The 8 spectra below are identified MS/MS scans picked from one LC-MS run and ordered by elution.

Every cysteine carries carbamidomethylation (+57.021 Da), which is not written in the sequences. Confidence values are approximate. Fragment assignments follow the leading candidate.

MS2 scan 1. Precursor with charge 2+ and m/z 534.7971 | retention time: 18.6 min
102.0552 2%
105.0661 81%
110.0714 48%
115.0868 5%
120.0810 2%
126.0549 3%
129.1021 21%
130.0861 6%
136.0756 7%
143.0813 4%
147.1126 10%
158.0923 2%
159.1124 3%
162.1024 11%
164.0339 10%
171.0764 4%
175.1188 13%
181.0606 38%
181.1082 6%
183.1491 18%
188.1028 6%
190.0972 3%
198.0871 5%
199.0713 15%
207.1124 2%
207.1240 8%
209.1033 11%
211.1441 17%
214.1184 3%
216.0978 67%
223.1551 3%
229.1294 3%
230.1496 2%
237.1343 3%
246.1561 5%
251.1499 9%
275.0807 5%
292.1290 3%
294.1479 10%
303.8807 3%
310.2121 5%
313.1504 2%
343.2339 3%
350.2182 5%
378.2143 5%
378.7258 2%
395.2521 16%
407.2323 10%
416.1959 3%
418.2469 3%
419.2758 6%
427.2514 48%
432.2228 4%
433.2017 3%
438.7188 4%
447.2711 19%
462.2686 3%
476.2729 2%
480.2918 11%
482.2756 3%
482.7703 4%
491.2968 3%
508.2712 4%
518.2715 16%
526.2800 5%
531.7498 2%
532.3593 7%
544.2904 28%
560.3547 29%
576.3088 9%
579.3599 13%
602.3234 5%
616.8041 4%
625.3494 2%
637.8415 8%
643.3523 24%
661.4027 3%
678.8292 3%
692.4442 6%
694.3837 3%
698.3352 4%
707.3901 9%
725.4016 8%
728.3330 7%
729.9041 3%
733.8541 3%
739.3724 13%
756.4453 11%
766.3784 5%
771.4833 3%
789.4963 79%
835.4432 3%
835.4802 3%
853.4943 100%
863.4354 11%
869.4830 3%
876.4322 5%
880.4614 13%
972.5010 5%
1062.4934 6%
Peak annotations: [(110.0714, "immonium H"), (129.1021, "y1-H2O"), (130.0861, "y1-NH3"), (147.1126, "y1"), (188.1028, "a2"), (198.0871, "b2-H2O"), (199.0713, "b2-NH3"), (216.0978, "b2"), (230.1496, "y2-CH4SO"), (294.1479, "y2"), (310.2121, "int. PLV"), (313.1504, "b3"), (343.2339, "y3-CH4SO"), (350.2182, "int. LVH"), (378.7258, "y6^2"), (395.2521, "y7-CH4SO^2"), (407.2323, "y3"), (427.2514, "y7^2"), (447.2711, "int. PLVH"), (480.2918, "y4-CH4SO"), (482.7703, "y8-NH3^2"), (508.2712, "b5-NH3"), (526.2800, "precursor-NH3^2"), (544.2904, "y4"), (560.3547, "int. PLVHL"), (579.3599, "y5-CH4SO"), (692.4442, "y6-CH4SO"), (707.3901, "int. PLVHLM[+15.9949]"), (756.4453, "y6"), (789.4963, "y7-CH4SO"), (853.4943, "y7")]
Call: SQPLVHLM[+15.9949]K
Posterior probability: 99%
Other contenders: none

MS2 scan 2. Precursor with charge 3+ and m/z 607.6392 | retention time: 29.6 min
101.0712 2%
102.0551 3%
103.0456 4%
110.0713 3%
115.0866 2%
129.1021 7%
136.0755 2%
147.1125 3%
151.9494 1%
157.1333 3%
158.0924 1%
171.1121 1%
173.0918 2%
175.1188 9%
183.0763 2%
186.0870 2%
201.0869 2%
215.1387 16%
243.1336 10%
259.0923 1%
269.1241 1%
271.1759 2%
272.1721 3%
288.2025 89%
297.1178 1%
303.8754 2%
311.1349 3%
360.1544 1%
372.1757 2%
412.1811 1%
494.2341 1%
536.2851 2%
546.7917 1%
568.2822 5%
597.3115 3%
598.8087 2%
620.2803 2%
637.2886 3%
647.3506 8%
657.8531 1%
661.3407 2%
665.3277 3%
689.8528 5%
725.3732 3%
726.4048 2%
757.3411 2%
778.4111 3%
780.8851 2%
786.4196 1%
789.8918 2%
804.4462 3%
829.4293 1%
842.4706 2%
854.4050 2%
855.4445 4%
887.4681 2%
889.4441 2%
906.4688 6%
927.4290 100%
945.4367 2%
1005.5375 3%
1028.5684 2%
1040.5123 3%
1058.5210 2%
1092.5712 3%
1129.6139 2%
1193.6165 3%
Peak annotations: [(101.0712, "immonium Q"), (102.0551, "immonium E"), (129.1021, "y1-H2O"), (147.1125, "y1"), (215.1387, "a2"), (243.1336, "b2"), (372.1757, "b3"), (536.2851, "y4"), (546.7917, "y9^2"), (597.3115, "y10^2"), (657.8531, "y13-CH4SO^2"), (661.3407, "y12^2"), (665.3277, "y5"), (689.8528, "y13^2"), (725.3732, "y14^2"), (778.4111, "y6"), (780.8851, "y15-H2O^2"), (789.8918, "y15^2"), (842.4706, "y7-CH4SO"), (854.4050, "y16^2"), (889.4441, "y7-NH3"), (906.4688, "y7"), (1005.5375, "y8"), (1028.5684, "y9-CH4SO"), (1092.5712, "y9"), (1129.6139, "y10-CH4SO"), (1193.6165, "y10")]
Call: LEEAGGATSVQIEM[+15.9949]NKK
Posterior probability: 99%
Other contenders: none

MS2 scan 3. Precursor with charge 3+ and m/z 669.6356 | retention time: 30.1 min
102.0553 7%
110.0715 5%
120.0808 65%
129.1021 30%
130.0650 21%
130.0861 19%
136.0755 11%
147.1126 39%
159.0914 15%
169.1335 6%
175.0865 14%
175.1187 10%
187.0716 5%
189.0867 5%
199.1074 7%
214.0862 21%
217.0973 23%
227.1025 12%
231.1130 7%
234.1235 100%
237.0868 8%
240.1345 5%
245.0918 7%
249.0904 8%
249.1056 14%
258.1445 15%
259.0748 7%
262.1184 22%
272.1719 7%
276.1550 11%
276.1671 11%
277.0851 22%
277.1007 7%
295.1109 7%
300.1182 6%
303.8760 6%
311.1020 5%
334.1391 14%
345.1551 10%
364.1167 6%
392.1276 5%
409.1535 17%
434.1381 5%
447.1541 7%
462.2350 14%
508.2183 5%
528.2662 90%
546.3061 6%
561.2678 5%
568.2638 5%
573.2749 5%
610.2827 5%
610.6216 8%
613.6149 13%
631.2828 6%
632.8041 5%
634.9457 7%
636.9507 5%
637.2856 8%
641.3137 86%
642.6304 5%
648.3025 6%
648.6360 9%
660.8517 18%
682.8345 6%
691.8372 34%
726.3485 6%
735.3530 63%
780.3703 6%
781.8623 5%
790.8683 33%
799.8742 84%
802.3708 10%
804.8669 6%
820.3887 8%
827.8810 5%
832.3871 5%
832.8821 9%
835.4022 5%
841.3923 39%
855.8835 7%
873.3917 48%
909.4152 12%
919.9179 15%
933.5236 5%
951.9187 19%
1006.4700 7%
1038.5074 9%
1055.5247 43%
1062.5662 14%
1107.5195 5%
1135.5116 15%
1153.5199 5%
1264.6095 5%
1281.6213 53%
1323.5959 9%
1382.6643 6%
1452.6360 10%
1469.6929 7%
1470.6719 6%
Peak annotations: [(102.0553, "immonium E"), (120.0808, "immonium F"), (129.1021, "y1-H2O"), (130.0861, "y1-NH3"), (147.1126, "y1"), (159.0914, "immonium W"), (189.0867, "int. ST"), (199.1074, "int. TP"), (227.1025, "int. PE"), (234.1235, "a2"), (245.0918, "b2-NH3"), (249.0904, "int. M[+15.9949]E-CO"), (258.1445, "y2-H2O"), (259.0748, "int. M[+15.9949]E-H2O"), (262.1184, "b2"), (276.1550, "y2"), (277.0851, "int. M[+15.9949]E"), (295.1109, "int. FM[+15.9949]"), (345.1551, "b3-CH4SO"), (364.1167, "int. M[+15.9949]ES"), (392.1276, "b3-NH3"), (409.1535, "b3"), (462.2350, "y3"), (528.2662, "y8^2"), (632.8041, "y10-NH3^2"), (641.3137, "y10^2"), (648.3025, "precursor-CH4SO^3"), (648.6360, "precursor-CH4SO^3 13C"), (682.8345, "y11-H2O^2"), (691.8372, "y11^2"), (726.3485, "y12-H2O^2"), (735.3530, "y12^2"), (790.8683, "y13-H2O^2"), (799.8742, "y13^2"), (802.3708, "y6"), (841.3923, "y14-CH4SO^2"), (873.3917, "y14^2"), (1038.5074, "y8-NH3"), (1055.5247, "y8"), (1281.6213, "y10"), (1382.6643, "y11"), (1469.6929, "y12")]
Call: NFM[+15.9949]ESTPEPRPNEWEK
Posterior probability: 99%
Other contenders: none

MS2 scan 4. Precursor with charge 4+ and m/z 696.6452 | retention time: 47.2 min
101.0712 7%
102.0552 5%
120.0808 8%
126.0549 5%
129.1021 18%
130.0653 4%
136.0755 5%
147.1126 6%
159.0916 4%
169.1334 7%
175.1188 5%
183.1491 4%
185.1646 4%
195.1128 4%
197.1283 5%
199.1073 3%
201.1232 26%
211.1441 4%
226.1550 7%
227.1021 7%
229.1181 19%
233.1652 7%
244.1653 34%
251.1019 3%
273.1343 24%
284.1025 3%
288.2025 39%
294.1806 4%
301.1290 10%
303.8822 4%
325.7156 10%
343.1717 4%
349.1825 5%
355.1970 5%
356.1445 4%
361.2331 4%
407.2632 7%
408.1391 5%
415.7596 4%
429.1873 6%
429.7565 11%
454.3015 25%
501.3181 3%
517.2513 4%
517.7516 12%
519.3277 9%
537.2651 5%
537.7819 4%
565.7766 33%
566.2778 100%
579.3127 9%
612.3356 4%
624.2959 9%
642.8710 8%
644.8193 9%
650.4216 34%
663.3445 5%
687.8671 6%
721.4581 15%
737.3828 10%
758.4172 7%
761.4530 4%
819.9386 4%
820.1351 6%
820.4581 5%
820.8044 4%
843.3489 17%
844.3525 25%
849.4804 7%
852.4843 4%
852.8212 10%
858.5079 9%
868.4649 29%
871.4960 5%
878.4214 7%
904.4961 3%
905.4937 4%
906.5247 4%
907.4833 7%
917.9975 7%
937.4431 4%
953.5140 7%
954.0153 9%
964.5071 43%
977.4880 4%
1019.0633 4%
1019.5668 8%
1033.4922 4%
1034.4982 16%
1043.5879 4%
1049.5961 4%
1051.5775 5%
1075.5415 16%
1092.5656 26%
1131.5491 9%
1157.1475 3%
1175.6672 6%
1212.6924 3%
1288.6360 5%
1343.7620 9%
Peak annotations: [(102.0552, "immonium E"), (129.1021, "y1-H2O"), (147.1126, "y1"), (201.1232, "a2"), (226.1550, "y2-H2O"), (229.1181, "b2"), (244.1653, "y2"), (294.1806, "int. PVP"), (325.7156, "y6^2"), (355.1970, "int. PEK"), (356.1445, "int. PEE"), (361.2331, "y7^2"), (407.2632, "int. PVPI"), (454.3015, "y4"), (519.3277, "int. PPPKV"), (566.2778, "int. PELPE"), (612.3356, "b17^3"), (650.4216, "y6"), (721.4581, "y7"), (820.1351, "y23^3"), (849.4804, "y16^2"), (852.4843, "y24^3"), (852.8212, "y24^3 13C"), (917.9975, "b17^2"), (1019.0633, "y19^2"), (1019.5668, "y19^2 13C"), (1175.6672, "y11"), (1343.7620, "y13")]
Call: VEPPPKVPELPEKPAPEEVAPVPIPK
Posterior probability: 90%
Other contenders: none

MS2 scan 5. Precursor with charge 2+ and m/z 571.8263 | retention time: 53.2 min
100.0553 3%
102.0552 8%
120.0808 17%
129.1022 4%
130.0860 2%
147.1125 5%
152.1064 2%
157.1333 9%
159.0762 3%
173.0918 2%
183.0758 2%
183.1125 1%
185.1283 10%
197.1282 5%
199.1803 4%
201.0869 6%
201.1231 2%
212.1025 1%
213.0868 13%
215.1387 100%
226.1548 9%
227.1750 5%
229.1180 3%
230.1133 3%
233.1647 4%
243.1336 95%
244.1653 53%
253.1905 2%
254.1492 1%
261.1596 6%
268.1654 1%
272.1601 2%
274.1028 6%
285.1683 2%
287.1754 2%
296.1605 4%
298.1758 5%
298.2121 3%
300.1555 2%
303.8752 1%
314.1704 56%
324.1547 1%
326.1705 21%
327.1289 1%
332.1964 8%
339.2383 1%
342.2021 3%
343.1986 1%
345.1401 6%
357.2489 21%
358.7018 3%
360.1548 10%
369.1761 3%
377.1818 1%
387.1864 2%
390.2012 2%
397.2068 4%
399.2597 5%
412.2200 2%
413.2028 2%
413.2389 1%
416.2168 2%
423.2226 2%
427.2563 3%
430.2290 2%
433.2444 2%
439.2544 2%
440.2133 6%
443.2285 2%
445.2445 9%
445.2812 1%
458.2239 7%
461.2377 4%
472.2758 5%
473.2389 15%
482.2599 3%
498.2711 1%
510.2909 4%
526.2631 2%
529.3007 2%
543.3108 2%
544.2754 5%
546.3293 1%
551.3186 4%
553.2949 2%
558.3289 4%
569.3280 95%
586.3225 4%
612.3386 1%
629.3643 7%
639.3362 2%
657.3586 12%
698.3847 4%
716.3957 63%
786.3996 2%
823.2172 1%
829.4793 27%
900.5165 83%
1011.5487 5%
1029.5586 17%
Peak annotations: [(102.0552, "immonium E"), (120.0808, "immonium F"), (129.1022, "y1-H2O"), (130.0860, "y1-NH3"), (147.1125, "y1"), (157.1333, "int. AL-CO"), (173.0918, "int. EA-CO"), (183.0758, "int. EA-H2O"), (185.1283, "int. AL"), (201.0869, "int. EA"), (201.1231, "int. DL-CO"), (213.0868, "int. PD"), (215.1387, "a2"), (226.1548, "y2-H2O"), (229.1180, "int. DL"), (233.1647, "int. LF-CO"), (243.1336, "b2"), (244.1653, "y2"), (261.1596, "int. LF"), (285.1683, "y5^2"), (296.1605, "b3-H2O"), (314.1704, "b3"), (326.1705, "int. PDL"), (332.1964, "int. ALF"), (339.2383, "y3-H2O"), (357.2489, "y3"), (358.7018, "y6^2"), (360.1548, "int. FPD"), (399.2597, "a4"), (423.2226, "int. PDLP"), (427.2563, "b4"), (461.2377, "int. EALF"), (472.2758, "y4"), (473.2389, "int. LFPD"), (551.3186, "y5-H2O"), (569.3280, "y5"), (698.3847, "y6-H2O"), (716.3957, "y6"), (786.3996, "b7"), (829.4793, "y7"), (900.5165, "y8"), (1011.5487, "y9-H2O"), (1029.5586, "y9")]
Call: LEALFPDLPK
Posterior probability: 99%
Other contenders: none

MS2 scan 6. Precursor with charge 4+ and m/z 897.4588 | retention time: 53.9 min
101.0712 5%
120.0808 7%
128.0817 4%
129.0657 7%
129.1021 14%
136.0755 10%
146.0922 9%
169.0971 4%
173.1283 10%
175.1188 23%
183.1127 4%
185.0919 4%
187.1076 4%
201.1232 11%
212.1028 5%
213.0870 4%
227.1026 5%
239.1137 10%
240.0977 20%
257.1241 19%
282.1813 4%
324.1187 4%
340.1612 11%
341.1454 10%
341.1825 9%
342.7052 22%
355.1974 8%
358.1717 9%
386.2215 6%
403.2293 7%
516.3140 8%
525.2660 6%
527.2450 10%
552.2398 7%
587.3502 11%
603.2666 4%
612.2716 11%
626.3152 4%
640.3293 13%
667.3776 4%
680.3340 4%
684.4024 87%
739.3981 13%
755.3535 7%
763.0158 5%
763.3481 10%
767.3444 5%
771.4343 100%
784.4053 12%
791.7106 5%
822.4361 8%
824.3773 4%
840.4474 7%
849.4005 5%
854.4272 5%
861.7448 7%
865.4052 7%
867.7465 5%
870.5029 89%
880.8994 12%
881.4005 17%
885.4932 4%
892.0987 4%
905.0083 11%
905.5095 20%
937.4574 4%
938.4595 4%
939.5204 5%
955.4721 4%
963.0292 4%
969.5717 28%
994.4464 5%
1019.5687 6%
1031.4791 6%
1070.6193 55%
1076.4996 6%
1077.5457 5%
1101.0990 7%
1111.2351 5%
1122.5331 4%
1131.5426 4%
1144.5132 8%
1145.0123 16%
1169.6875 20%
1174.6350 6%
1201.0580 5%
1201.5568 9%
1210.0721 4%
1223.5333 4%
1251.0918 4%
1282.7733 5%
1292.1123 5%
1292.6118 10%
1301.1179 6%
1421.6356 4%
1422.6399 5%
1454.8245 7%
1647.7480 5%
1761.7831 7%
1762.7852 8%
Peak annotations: [(101.0712, "a1"), (120.0808, "immonium F"), (136.0755, "immonium Y"), (169.0971, "int. PA"), (173.1283, "int. VT-CO"), (175.1188, "y1"), (183.1127, "int. VT-H2O"), (185.0919, "int. PS"), (187.1076, "int. VS"), (201.1232, "int. VT"), (212.1028, "int. PN"), (213.0870, "int. PD"), (227.1026, "int. PE"), (239.1137, "b2-H2O"), (240.0977, "b2-NH3"), (257.1241, "b2"), (282.1813, "int. PAL"), (340.1612, "b3-H2O"), (341.1454, "b3-NH3"), (341.1825, "int. PDK"), (342.7052, "y6^2"), (355.1974, "int. PEK"), (358.1717, "b3"), (386.2215, "y7^2"), (403.2293, "y3"), (516.3140, "y4"), (525.2660, "int. PDKPS"), (527.2450, "int. PEKGD"), (552.2398, "b5-H2O"), (587.3502, "y5"), (612.2716, "b11-NH3^2"), (640.3293, "int. PEKGDI"), (667.3776, "y6-NH3"), (680.3340, "b6-H2O"), (684.4024, "y6"), (771.4343, "y7"), (865.4052, "b8-NH3"), (870.5029, "y8"), (880.8994, "b15-H2O^2"), (881.4005, "b15-NH3^2"), (905.0083, "y17^2"), (905.5095, "y17^2 13C"), (969.5717, "y9"), (994.4464, "b17-NH3^2"), (1070.6193, "y10"), (1076.4996, "b10-NH3"), (1144.5132, "b20-NH3^2"), (1145.0123, "b20-NH3^2 13C"), (1169.6875, "y11"), (1201.0580, "b21-NH3^2"), (1201.5568, "b21-NH3^2 13C"), (1223.5333, "b11-NH3"), (1282.7733, "y12"), (1301.1179, "b23-NH3^2"), (1454.8245, "y14"), (1761.7831, "b15-NH3"), (1762.7852, "b15-NH3 13C")]
Call: QQTPDKPSPNM[+15.9949]FYIDPEKGDIVTVVSPALLDR
Posterior probability: 90%
Other contenders: none

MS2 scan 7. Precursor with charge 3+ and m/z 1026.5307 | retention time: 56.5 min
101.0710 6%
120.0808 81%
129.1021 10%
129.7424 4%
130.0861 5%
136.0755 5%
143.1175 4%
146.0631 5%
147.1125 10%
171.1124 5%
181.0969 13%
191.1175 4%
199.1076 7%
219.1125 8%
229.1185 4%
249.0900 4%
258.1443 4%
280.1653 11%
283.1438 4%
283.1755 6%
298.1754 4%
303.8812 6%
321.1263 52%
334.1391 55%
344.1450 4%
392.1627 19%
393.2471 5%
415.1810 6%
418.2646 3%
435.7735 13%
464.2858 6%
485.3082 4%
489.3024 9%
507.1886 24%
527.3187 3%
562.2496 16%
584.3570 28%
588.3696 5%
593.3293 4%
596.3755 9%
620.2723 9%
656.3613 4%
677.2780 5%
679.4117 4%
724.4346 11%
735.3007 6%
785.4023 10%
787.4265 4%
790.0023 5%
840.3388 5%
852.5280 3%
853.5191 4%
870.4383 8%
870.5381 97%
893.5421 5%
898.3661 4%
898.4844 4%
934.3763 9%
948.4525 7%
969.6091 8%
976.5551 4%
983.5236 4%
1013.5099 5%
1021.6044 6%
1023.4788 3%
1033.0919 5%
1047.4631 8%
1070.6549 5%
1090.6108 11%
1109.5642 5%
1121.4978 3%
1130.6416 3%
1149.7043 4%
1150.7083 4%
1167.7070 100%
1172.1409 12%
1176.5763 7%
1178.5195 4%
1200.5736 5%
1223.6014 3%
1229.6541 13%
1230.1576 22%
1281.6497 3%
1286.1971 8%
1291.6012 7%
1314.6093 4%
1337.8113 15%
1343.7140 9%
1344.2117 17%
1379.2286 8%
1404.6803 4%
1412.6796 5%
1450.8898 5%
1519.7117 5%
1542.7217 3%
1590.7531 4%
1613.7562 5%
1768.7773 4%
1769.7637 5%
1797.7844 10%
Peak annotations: [(101.0710, "immonium Q"), (120.0808, "immonium F"), (129.1021, "y1-H2O"), (130.0861, "y1-NH3"), (136.0755, "immonium Y"), (143.1175, "int. LG-CO"), (146.0631, "a1"), (147.1125, "y1"), (171.1124, "int. LG"), (181.0969, "int. PT-H2O"), (191.1175, "int. FA-CO"), (199.1076, "int. PT"), (219.1125, "int. FA"), (229.1185, "int. DL"), (258.1443, "y2-NH3"), (280.1653, "int. PTV-H2O"), (283.1755, "int. PGK"), (298.1754, "int. PTV"), (321.1263, "b2"), (334.1391, "int. FAD"), (344.1450, "int. DLD"), (392.1627, "b3"), (415.1810, "int. ADLD"), (435.7735, "y8^2"), (485.3082, "y9^2"), (489.3024, "y4"), (507.1886, "b4"), (527.3187, "y10-NH3^2"), (584.3570, "y11^2"), (588.3696, "y5"), (596.3755, "int. PGKVTL"), (620.2723, "b5"), (735.3007, "b6"), (790.0023, "y15^2"), (852.5280, "y8-H2O"), (853.5191, "y8-NH3"), (870.5381, "y8"), (898.3661, "b7"), (969.6091, "y9"), (976.5551, "y18^2"), (1033.0919, "y19^2"), (1070.6549, "y10"), (1090.6108, "y20^2"), (1149.7043, "y11-H2O"), (1150.7083, "y11-H2O 13C"), (1167.7070, "y11"), (1172.1409, "y21^2"), (1229.6541, "y22^2"), (1230.1576, "y22^2 13C"), (1286.1971, "y23^2"), (1337.8113, "y13"), (1343.7140, "y24^2"), (1344.2117, "y24^2 13C"), (1379.2286, "y25^2"), (1450.8898, "y14"), (1797.7844, "b15")]
Call: [+42.0106]-MFADLDYDIEEDKLGIPTVPGKVTLQK
Posterior probability: 99%
Other contenders: none

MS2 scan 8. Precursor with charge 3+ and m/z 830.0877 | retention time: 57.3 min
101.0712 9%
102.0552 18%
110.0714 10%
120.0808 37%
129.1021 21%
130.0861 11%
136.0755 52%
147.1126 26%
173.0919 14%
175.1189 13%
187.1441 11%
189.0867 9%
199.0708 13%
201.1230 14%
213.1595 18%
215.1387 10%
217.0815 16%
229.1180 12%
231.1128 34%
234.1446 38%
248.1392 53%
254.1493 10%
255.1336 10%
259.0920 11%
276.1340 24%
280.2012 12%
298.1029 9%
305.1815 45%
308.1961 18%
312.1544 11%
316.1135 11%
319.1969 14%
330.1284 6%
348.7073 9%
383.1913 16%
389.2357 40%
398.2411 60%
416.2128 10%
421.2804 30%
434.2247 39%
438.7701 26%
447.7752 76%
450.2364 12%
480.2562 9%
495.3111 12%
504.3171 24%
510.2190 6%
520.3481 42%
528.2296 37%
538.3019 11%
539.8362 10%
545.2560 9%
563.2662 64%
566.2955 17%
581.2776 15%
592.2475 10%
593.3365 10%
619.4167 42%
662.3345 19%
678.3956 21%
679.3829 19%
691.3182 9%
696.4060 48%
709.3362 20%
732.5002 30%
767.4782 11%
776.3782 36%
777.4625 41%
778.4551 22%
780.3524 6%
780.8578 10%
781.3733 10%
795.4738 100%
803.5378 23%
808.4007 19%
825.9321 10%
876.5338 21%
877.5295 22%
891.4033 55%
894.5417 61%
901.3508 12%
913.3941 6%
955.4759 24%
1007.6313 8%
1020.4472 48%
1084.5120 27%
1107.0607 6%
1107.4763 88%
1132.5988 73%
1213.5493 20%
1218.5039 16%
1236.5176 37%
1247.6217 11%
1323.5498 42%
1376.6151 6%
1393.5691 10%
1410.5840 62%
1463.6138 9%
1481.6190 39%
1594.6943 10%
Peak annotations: [(101.0712, "a1"), (102.0552, "immonium E"), (120.0808, "immonium F"), (129.1021, "y1-H2O"), (130.0861, "y1-NH3"), (147.1126, "y1"), (189.0867, "int. SE-CO"), (199.0708, "int. SE-H2O"), (201.1230, "int. VE-CO"), (213.1595, "int. LV"), (217.0815, "int. SE"), (229.1180, "int. VE"), (234.1446, "y2"), (248.1392, "a2"), (259.0920, "int. EE"), (276.1340, "b2"), (305.1815, "y3"), (308.1961, "int. PPI"), (330.1284, "int. EEA"), (416.2128, "y4-H2O"), (421.2804, "int. PPIL"), (434.2247, "y4"), (520.3481, "int. PPILV"), (545.2560, "y5-H2O"), (563.2662, "y5"), (566.2955, "b5-NH3"), (619.4167, "int. PPILVV"), (662.3345, "y6"), (678.3956, "b6-H2O"), (679.3829, "b6-NH3"), (696.4060, "b6"), (767.4782, "a7"), (776.3782, "y7"), (777.4625, "b7-H2O"), (778.4551, "b7-NH3"), (795.4738, "b7"), (876.5338, "b8-H2O"), (877.5295, "b8-H2O 13C"), (891.4033, "y8"), (894.5417, "b8"), (1007.6313, "b9"), (1020.4472, "y9"), (1107.0607, "y21^2"), (1107.4763, "y10"), (1218.5039, "y11-H2O"), (1236.5176, "y11"), (1323.5498, "y12"), (1393.5691, "y13-NH3"), (1410.5840, "y13"), (1463.6138, "y14-H2O"), (1481.6190, "y14"), (1594.6943, "y15")]
Call: QFPPILVVLASSESEDNVEEASK
Posterior probability: 99%
Other contenders: none

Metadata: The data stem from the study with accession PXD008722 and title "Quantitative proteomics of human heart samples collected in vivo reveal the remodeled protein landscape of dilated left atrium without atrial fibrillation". The sample was taken from Homo sapiens. The proteins underwent trypsin digestion. Mass spectrometer: Q Exactive. Fragmentation method: HCD.